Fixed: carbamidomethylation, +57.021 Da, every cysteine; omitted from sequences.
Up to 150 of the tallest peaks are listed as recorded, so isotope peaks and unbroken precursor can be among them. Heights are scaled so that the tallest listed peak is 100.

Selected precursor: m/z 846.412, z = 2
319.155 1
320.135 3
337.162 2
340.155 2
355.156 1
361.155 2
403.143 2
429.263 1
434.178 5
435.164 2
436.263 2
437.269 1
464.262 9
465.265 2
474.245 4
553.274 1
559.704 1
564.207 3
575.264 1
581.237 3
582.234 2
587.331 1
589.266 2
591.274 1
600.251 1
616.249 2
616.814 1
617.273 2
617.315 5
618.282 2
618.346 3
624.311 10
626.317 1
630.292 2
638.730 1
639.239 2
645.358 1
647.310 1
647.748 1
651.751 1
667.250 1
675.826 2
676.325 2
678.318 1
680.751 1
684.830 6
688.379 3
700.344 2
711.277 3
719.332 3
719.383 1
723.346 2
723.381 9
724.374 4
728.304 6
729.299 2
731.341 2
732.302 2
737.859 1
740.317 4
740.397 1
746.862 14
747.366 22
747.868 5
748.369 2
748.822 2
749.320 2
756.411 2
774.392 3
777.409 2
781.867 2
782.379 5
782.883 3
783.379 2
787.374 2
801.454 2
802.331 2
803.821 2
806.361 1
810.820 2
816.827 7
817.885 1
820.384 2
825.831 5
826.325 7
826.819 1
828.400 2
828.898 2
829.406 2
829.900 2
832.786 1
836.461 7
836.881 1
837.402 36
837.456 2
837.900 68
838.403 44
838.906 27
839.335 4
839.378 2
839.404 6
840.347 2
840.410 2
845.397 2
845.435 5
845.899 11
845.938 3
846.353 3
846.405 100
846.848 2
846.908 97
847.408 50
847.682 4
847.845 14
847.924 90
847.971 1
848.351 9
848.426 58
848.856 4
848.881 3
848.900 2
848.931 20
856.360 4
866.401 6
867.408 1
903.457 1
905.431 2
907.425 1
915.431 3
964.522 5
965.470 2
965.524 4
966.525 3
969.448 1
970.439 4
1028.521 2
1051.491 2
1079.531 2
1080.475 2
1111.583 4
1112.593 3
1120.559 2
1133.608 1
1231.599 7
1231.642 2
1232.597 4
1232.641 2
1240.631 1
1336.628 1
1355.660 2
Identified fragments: 553.274: y4; 624.311: y5; 723.381: y6; 836.461: y7; 964.522: y8; 1111.583: y9; 1240.631: y10; 1355.660: y11; 746.862: y12^2; 782.379: y13^2; 337.162: b3; 581.237: b5; 728.304: b6; 856.360: b7; 969.448: b8; 737.859: y12-H2O^2; 319.155: b3-H2O; 320.135: b3-NH3; 434.178: b4-H2O; 435.164: b4-NH3; 564.207: b5-NH3; 711.277: b6-NH3; 839.335: b7-NH3; 1051.491: b9-NH3; 1336.628: b12-H2O; 837.402: parent-H2O^2; 837.900: parent-NH3^2; 747.366: y12^2 iso1; 747.868: y12^2 iso2; 748.369: y12^2 iso3; 782.883: y13^2 iso1; 783.379: y13^2 iso2; 838.403: parent-NH3^2 iso1; 838.906: parent-NH3^2 iso2; 839.404: parent-NH3^2 iso3; 965.524: y8 iso1; 966.525: y8 iso2; 1112.593: y9 iso1
Top hit: QAHDEFQIVAQSYR
ID confidence: near certain, 99%
Lower-ranked matches: none in contention
Backbone bonds with an ion: 10 of 13
Order taken from the database: Q11-R14

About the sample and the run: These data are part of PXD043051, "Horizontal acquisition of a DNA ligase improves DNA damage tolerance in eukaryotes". In terms of species, the sample is from Adineta vaga. Recorded for this sample: material: whole animal soluble protein extract. Protease used: trypsin. Instrument of acquisition: timsTOF Pro.